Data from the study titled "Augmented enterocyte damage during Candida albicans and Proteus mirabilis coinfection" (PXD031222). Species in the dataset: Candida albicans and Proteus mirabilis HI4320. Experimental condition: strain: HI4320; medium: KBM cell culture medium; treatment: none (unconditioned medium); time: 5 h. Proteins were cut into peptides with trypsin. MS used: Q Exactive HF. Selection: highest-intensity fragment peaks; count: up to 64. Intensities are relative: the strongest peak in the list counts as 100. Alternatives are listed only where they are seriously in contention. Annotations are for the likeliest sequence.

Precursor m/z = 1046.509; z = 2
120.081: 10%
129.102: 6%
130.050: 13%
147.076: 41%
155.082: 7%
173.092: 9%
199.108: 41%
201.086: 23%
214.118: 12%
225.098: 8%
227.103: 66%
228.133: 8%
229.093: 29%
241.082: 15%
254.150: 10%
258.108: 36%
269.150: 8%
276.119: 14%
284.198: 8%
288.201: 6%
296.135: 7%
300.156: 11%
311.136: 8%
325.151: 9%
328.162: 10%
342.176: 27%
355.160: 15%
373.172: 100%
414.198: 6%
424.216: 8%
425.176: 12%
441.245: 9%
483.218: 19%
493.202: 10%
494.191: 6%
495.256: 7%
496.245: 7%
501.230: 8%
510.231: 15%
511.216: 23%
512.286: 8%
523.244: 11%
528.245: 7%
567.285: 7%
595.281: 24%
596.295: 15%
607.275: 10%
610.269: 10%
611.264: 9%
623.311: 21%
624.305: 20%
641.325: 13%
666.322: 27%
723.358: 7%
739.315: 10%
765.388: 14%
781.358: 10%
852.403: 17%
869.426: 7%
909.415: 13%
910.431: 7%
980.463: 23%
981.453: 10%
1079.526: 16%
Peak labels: 130.05 [y1-NH3+] | 147.08 [y1+] | 173.09 [a2+] | 199.11 [internal-PE-CO] | 201.09 [b2+] | 214.12 [internal-VN] | 225.10 [internal-SH] | 227.10 [internal-PE] | 228.13 [internal-NL] | 229.09 [internal-NN] | 258.11 [y2-H2O+] | 276.12 [y2+] | 284.20 [internal-LVA] | 296.14 [internal-SHA] | 300.16 [b3+] | 328.16 [internal-VNN] | 342.18 [internal-NNL] | 355.16 [y3-H2O+] | 373.17 [y3+] | 414.20 [b4+] | 425.18 [internal-ESHA] | 441.25 [internal-VNNL] | 483.22 [y4-H2O+] | 501.23 [y4+] | 510.23 [b5-H2O+] | 511.22 [b5-NH3+] | 523.24 [internal-HAWQ] | 528.25 [b5+] | 623.31 [b6-H2O+] | 624.31 [b6-NH3+] | 641.33 [b6+]
Suggested sequence: EAVNNLVAGIESHAWQPEQ, probability 0.99
Modifications: none; Formula: C91H138N26O31; Matched intensity: 64%; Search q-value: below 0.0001; Organism: Proteus mirabilis; Measured neutral mass: 2091.003 Da